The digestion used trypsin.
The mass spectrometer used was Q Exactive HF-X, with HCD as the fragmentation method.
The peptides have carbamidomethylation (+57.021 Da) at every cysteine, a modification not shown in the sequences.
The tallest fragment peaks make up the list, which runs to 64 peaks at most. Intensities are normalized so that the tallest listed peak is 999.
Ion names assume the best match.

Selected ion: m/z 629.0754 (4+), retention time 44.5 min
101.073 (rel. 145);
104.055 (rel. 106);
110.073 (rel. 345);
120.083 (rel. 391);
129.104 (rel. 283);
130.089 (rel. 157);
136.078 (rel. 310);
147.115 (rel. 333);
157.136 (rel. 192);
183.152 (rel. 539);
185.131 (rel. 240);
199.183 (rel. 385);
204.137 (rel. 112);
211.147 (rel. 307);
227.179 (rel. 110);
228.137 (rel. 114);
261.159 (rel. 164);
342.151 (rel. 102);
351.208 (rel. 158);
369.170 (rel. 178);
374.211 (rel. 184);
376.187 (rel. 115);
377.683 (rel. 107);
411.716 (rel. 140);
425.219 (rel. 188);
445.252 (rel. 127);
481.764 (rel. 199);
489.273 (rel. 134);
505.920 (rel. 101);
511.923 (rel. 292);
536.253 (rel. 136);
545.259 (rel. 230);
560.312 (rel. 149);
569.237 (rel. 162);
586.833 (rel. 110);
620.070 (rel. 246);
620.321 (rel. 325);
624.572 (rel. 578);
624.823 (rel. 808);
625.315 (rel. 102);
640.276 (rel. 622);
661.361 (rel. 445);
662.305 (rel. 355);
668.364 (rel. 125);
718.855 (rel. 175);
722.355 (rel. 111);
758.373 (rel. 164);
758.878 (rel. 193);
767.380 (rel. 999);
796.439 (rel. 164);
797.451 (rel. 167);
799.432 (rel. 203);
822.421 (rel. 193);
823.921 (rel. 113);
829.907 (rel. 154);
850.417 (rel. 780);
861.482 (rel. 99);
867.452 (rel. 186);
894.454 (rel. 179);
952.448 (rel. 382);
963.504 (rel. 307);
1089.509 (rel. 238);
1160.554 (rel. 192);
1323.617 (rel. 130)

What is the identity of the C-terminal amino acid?
It is lysine (K).

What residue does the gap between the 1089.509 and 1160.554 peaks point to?
Measured gap 71.045 versus residue mass 71.037: a match to alanine (A).

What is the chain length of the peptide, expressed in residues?
The peptide is 22 residues long.

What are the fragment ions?
147.115 y1+ +K, 351.208 y3+ +GF, 722.355 y6+ +NEQ, 952.448 y8+ +TE, 1089.509 y9+ +H, 545.259 y9++, 1160.554 y10+ +A, 1323.617 y11+ +Y, 662.305 y11++, 718.855 y12++ +I, 767.380 y13++ +P, 511.923 y13+++, 823.921 y14++ +L, 377.683 b7++, 867.452 b8+ +I, 129.104 y1-H2O+, 130.089 y1-NH3+, 536.253 y9-H2O++, 758.373 y13-H2O++, 569.237 b5-NH3+, 640.276 b6-NH3+, 369.170 b7-NH3++, 850.417 b8-NH3+, 425.219 b8-H2O++, 963.504 b9-NH3+, 481.764 b9-H2O++, 586.833 b11-H2O++, 668.364 b12-H2O++, 101.073 a1+, 624.572 parent-H2O++++, 624.823 parent-NH3++++, 183.152 internal-PI-CO, 199.183 internal-IL-CO, 211.147 internal-PI, 227.179 internal-IL, 374.211 internal-PIY, 445.252 internal-PIYA, 110.073 H immonium, 120.083 F immonium, 136.078 Y immonium, 758.878 y13-H2O++ 13C

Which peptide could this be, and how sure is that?
#1 QGEDRAPILPIYAHTENEQGFK: very strong, 99%

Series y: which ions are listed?
y1, y3, y6, y8, y9, y10, y11, y12, y13 and y14.